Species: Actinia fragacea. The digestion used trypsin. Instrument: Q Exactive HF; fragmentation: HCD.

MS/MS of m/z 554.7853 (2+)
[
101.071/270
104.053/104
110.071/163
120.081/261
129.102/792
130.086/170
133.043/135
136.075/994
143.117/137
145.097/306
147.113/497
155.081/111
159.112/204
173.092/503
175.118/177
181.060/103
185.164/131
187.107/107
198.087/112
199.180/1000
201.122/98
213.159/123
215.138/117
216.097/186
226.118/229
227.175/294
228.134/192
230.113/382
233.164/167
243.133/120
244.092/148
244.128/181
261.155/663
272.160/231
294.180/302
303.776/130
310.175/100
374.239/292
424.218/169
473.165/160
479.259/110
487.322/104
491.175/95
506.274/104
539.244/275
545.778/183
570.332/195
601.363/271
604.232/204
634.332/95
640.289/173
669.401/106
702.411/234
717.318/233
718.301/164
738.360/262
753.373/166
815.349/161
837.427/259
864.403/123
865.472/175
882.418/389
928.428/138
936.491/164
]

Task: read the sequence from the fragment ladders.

The precursor has m/z 554.7853 and charge 2+, which gives a neutral mass of 1107.556 Da.

y series, C-terminal residue first, counted from water plus a proton (19.018):
y1 147.113: +128.095 = K
y2 261.155: +114.042 = N
y3 374.239: +113.084 = L/I
y4 487.322: +113.083 = L/I
y5 601.363: +114.041 = N
y6 702.411: +101.048 = T
y7 865.472: +163.061 = Y
What remains between the final y ion and the whole peptide (MH+)? 243.09 = a gap (could be D + Q, or E + N, or G + W, in either order)

Reading, N- to C-terminus: <gap 243.09>YTNLLNK (unresolved stretches are given as masses). I and L are not distinguished.

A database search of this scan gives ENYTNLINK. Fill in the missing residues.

Gap 243.09 -> EN (243.086)
Its calculated mass is 1107.556 Da, and the precursor gives 1107.556.

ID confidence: 99%
What each peak is:
| m/z | ion |
|---|---|
| 129.102 | y1-H2O |
| 130.086 | y1-NH3 |
| 136.075 | immonium Y |
| 147.113 | y1 |
| 216.097 | a2 |
| 244.092 | b2 |
| 244.128 | y2-NH3 |
| 261.155 | y2 |
| 374.239 | y3 |
| 487.322 | y4 |
| 491.175 | b4-NH3 |
| 545.778 | p-H2O 2+ |
| 601.363 | y5 |
| 604.232 | b5-H2O |
| 702.411 | y6 |
| 717.318 | b6-H2O |
| 718.301 | b6-NH3 |
| 865.472 | y7 |